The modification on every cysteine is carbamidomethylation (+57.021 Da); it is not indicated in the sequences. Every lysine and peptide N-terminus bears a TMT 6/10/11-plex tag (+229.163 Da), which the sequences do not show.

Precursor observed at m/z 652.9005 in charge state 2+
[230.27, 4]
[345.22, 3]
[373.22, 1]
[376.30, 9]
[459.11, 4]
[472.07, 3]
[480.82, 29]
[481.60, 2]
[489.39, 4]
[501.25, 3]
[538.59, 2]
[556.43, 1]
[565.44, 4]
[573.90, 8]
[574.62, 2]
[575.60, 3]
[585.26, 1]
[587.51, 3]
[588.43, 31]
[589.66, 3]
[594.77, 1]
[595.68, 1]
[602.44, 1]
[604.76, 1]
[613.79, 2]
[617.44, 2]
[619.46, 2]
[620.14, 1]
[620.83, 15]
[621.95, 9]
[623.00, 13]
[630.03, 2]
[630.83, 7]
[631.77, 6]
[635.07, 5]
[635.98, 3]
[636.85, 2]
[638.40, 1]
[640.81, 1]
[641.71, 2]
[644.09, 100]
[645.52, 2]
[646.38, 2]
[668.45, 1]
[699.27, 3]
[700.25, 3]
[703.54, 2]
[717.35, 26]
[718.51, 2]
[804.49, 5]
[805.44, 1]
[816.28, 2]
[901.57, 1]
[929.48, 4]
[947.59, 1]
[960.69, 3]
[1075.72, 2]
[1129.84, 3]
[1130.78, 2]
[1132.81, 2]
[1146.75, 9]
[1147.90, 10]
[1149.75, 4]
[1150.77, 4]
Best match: DRTDVLK, 99%
Formula: C51[13C]8H103N13[15N]2O17; Theoretical neutral mass: 1303.7865 Da; Precursor mass error: -0.1 ppm; Intensity explained: 57%; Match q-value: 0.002; Species: Paratrimastix pyriformis
Fragment assignments:
345.22 → b1+
376.30 → y1+
480.82 → y6++
489.39 → y2+
501.25 → b2+
588.43 → y3+
644.09 → parent-H2O++
699.27 → b4-H2O+
717.35 → b4+
718.51 → b4+ isotope
804.49 → y5+
805.44 → y5+ isotope
929.48 → b6+
960.69 → y6+

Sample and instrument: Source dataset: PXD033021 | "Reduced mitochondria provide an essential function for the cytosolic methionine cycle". Sample source (organism): Paratrimastix pyriformis. Sample conditions: material: cells; tmt channels: differential centrifugation subcellular fractions (LOPIT). Proteolysis: trypsin. How were the spectra acquired? On Orbitrap Fusion, using CID. Fragment m/z values are accurate only to about 0.5.